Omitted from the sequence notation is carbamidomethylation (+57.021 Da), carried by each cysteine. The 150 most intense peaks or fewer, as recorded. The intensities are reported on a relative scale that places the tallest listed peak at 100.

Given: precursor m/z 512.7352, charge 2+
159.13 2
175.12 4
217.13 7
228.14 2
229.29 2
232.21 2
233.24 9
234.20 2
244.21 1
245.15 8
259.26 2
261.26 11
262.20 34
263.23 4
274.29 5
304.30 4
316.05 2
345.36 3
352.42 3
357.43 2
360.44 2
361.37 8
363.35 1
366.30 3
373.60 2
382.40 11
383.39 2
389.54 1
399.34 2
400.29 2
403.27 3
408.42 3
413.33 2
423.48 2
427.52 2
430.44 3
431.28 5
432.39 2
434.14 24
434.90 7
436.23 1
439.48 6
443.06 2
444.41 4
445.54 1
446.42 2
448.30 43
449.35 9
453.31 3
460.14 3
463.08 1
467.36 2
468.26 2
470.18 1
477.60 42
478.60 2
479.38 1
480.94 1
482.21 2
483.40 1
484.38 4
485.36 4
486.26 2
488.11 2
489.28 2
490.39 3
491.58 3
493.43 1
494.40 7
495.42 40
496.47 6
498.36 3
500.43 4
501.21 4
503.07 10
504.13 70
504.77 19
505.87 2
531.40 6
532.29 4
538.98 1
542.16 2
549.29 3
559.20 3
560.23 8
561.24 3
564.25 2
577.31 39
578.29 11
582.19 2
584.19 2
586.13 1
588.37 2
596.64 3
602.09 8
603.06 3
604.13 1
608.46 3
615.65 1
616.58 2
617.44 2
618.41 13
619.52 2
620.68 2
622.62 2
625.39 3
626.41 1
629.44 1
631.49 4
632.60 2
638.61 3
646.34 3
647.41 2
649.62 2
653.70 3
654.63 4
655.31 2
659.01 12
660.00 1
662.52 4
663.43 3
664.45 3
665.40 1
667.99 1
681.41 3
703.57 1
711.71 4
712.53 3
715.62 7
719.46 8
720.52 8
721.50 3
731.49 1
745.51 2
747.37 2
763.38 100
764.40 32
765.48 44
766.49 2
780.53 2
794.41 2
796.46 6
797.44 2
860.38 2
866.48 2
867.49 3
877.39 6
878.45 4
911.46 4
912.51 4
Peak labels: 175.12 y1+ +R | 361.37 y2+ +W | 577.31 y4+ +ES | 763.38 y5+ +W | 382.40 y5++ | 877.39 y6+ +N | 262.20 b2+ +FN | 245.15 b2-NH3+ | 646.34 b5-H2O+ | 448.30 y3+ or b3+ | 560.23 b4-NH3+ or y4-NH3+ | 504.13 parent-H2O++ | 578.29 y4+ 13C | 764.40 y5+ 13C | 878.45 y6+ 13C
Top candidate: FNWESWR [99%]
Formula: C49H61N13O12 | Precursor mass error: -0.4 ppm | Intensity explained: 40% | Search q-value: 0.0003 | Observed mass: 1023.456 Da

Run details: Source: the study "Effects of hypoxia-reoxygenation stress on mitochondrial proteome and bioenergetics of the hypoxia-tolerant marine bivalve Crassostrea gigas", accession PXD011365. Origin (species): Magallana gigas. Recorded for this sample: material: gill mitochondria; extract: phosphoprotein-enriched mitochondrial proteins. Digestion was done with trypsin. The fragmentation method was CID. Fragment m/z values are accurate only to about 0.5.